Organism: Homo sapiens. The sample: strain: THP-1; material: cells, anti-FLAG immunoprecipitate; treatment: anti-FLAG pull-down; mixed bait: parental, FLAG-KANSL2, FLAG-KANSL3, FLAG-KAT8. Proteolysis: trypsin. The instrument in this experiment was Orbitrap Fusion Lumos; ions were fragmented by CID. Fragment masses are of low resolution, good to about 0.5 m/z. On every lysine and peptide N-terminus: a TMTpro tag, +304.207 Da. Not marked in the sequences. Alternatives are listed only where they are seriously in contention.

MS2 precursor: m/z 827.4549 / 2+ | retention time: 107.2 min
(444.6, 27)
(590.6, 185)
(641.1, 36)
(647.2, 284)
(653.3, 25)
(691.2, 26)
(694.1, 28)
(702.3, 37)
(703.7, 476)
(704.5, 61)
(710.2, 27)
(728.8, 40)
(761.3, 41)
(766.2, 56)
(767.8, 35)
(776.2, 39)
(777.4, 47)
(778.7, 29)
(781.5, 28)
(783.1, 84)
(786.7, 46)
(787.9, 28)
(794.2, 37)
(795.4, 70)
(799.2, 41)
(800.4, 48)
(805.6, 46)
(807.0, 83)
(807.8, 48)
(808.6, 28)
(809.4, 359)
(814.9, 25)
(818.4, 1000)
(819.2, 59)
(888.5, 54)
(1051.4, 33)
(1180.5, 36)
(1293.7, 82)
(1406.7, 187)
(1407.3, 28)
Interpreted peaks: 766.2 (y6) | 818.4 (prec-H2O^2+) | 888.5 (b5) | 1051.4 (b6) | 1180.5 (b7) | 1293.7 (b8) | 1406.7 (b9)
Potential peptides: {"QQDVIYELIQT": 0.85}
Modified residues: only the fixed ones
Precursor error: +0.4 ppm
Bonds covered: 5 of 10
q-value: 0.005
From protein: Rho guanine nucleotide exchange factor 2 (ARHGEF2, Q92974)
Protein positions: 236-246
Protein's organism: Homo sapiens
Peptide ends: one end was not made by the enzyme
Order taken from the database: Q1-I5, Q10-T11